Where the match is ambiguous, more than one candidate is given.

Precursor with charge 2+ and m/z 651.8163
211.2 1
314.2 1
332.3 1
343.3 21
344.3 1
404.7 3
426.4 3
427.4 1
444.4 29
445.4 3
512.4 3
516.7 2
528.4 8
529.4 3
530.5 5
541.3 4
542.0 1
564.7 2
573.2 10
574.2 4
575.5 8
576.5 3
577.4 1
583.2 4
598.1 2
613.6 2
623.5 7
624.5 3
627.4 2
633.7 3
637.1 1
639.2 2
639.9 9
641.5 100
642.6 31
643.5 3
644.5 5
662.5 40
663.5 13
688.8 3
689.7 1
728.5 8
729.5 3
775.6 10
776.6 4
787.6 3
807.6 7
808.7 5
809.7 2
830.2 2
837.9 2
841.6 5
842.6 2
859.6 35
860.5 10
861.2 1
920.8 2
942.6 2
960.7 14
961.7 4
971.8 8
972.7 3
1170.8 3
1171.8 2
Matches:
* DSEPVLSMTPLN (confidence 99%)
Elemental formula: C55H91N13O21S; Precursor error: +0.6 ppm; Explained intensity: 78%; Organism: Selaginella moellendorffii; Neutral mass: 1301.618 Da
What each peak is:
343.3  y3
444.4  y4
575.5  y5
662.5  y6
775.6  y7
971.8  y9
332.3  b3
528.4  b5
641.5  b6
728.5  b7
859.6  b8
960.7  b9
426.4  y4-18
644.5  y6-18
314.2  b3-18
623.5  b6-18
841.6  b8-18
942.6  b9-18
445.4  y4 M+1
529.4  b5 M+1
576.5  y5 M+1
642.6  b6 M+1
663.5  y6 M+1
729.5  b7 M+1
776.6  y7 M+1
860.5  b8 M+1
961.7  b9 M+1
972.7  y9 M+1

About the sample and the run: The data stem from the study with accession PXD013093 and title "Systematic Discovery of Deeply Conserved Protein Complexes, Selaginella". The sample originates from Selaginella moellendorffii. The sample: run type: fraction series; material: green tissue; extract: native protein extract, size exclusion chromatography; fraction: SEC fraction 20. The enzyme used for digestion was trypsin. Instrument = Orbitrap Fusion Lumos. The fragment scans are low resolution (about ±0.5 m/z).